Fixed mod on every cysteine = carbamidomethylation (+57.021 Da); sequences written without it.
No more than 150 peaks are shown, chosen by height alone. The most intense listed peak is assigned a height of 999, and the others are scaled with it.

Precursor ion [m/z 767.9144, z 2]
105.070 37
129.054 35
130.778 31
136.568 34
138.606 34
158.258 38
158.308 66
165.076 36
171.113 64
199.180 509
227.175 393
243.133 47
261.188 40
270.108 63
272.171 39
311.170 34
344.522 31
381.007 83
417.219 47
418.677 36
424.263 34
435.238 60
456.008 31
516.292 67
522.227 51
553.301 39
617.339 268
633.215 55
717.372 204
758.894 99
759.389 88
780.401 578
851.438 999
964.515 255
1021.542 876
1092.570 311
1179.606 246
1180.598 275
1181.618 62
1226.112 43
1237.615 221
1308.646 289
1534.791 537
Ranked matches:
1. LLESAGIAYTVNQR 99%
PTMs: none; Molecular formula: C67H111N19O22; Calculated mass: 1533.8151 Da; Mass error: -0.6 ppm; Organism: Escherichia coli; Measured neutral mass: 1533.814 Da; Order taken from the database: N12-R14
Peak assignments: GI internal at 171.113, a2+ at 199.180, b2+ at 227.175, LE internal at 243.133, y3+ at 417.219, y4+ at 516.292, b6-H2O+ at 553.301, y5+ at 617.339, p-H2O++ at 758.894, p-H2O++ isotope at 759.389, y6+ at 780.401, y7+ at 851.438, y8+ at 964.515, y9+ at 1021.542, y10+ at 1092.570, y11+ at 1179.606, y12+ at 1308.646

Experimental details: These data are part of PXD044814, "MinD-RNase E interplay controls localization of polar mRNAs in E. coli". Origin (species): Escherichia coli. Sample conditions: strain: chi1488 (minicell-producing); material: minicells (cell poles); extract: anti-GFP pull-down of MS2-GFP-bound RNA, on-bead tryptic digest. Proteins were proteolysed with trypsin. The measurements were made on Q Exactive Plus. Fragment m/z values are singly charged equivalents where a charge could be assigned, and as recorded otherwise.